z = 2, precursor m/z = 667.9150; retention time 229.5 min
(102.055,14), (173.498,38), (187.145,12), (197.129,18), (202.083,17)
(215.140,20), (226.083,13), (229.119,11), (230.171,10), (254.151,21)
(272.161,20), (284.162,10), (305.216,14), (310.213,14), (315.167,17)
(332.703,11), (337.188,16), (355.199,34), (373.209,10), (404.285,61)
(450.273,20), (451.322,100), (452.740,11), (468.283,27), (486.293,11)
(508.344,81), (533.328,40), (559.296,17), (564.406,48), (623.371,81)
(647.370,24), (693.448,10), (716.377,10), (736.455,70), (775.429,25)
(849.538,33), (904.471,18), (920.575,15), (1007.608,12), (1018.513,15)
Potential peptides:
1. LTLSALLDGK[+304.2071] - leaning
2. LTLSALIDGK[+304.2071] - doubtful
These differ only by I and L, which have the same mass.
Annotated peaks for the leading candidate: a2 187.145, b2-18 197.129, b2 215.140, int(LD) 229.119, int(LSA-18) 254.151, int(LSA) 272.161, cleaved tag 305.216, b3-18 310.213, int(TLSA) 373.209, y1 451.322, b5-18 468.283, b5 486.293, y2 508.344, y3 623.371, y4 736.455, y5 849.538, y6 920.575, y7 1007.608

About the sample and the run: Source species: Mus musculus. The study tests whether the microbial metabolite imidazole propionate (ImP) drives atherosclerosis through the imidazoline-1 receptor in myeloid cells. Mouse bone marrow-derived macrophages and embryonic fibroblasts were treated in vitro with or without ImP (10 µM), with or without the receptor antagonist AGN192403, for 3 h, then analysed by proteomics and phosphoproteomics. Protease used: trypsin. MS/MS on Orbitrap Fusion, fragmentation by HCD.